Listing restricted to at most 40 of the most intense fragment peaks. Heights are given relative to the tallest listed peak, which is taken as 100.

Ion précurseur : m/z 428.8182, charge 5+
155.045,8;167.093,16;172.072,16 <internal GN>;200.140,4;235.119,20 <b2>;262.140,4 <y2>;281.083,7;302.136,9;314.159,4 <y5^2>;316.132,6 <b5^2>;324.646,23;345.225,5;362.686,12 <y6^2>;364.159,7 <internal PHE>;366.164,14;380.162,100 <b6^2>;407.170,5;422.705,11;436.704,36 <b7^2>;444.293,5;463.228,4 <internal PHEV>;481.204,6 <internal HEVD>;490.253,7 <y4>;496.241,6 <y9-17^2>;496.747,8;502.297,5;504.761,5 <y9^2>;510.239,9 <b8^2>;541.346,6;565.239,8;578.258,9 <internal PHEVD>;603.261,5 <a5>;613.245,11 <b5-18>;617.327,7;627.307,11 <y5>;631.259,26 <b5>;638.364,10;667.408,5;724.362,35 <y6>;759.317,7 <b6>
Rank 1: HPDSH[Carbamidomethyl]QLFIGNLPHEVDK
Posterior probability: 30%
Alternative assignments: HPD[Carbamidomethyl]SHQLFIGNLPHEVDK, 25%; [Carbamidomethyl]-HPDSHQLFIGNLPHEVDK, 15%
Same sequence; the site is what is uncertain.

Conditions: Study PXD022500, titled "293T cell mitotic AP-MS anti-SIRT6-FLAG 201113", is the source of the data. Species of origin: Homo sapiens. Recorded for this sample: strain: HEK293T; material: cells; treatment: paclitaxel (mitotic arrest); time: mitosis; medium: DMEM with 10% fetal bovine serum; extract: anti-FLAG immunoprecipitation, in-gel digest. The digesting enzyme was trypsin. Instrument: Q Exactive HF; fragmentation: HCD.